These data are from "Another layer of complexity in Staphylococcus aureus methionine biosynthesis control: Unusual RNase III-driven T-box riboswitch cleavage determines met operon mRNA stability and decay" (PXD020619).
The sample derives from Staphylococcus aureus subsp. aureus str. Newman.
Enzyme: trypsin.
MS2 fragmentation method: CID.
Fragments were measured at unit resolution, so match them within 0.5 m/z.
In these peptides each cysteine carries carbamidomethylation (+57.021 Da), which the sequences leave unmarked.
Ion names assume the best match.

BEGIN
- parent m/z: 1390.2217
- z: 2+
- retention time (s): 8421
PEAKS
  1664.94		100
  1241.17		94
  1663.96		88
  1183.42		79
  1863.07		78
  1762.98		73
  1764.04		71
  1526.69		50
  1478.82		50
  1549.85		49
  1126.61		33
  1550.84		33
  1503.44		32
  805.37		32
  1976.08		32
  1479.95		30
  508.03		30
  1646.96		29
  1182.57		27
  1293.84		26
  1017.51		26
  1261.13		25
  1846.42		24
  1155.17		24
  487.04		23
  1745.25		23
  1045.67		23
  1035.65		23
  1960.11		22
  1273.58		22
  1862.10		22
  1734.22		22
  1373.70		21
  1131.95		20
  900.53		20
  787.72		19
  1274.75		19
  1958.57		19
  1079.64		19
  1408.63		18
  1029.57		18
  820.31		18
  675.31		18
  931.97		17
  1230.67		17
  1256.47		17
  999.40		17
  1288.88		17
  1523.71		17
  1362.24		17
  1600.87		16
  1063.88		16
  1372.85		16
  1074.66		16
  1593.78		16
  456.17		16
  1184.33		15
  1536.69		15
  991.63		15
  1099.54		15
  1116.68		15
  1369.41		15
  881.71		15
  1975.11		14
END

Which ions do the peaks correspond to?
1293.84,y10
1478.82,y12 +AN
1549.85,y13 +A
1663.96,y14 +N
1762.98,y15 +V
1862.10,y16 +V
1975.11,y17 +L
1126.61,y19^2+ +YL
1183.42,y20^2+ +N
805.37,b7
1017.51,b9 +LV
1116.68,b10 +V
1230.67,b11 +N
1372.85,b13 +AA
1960.11,b18
1045.67,y8-H2O
1646.96,y14-NH3
1035.65,y18-H2O^2+
675.31,b6-NH3
900.53,b8-H2O
1099.54,b10-NH3
1479.95,y12 isotope
1550.84,y13 isotope
1664.94,y14 isotope
1764.04,y15 isotope

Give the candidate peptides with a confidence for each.
* LADDNYLLVVNAANTEKDFNWILK: near certain, 99%

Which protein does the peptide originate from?
Aminomethyltransferase (gcvT, A6QH81), residues 106 to 129.

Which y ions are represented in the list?
y10, y12, y13, y14, y15, y16, y17, y19 and y20.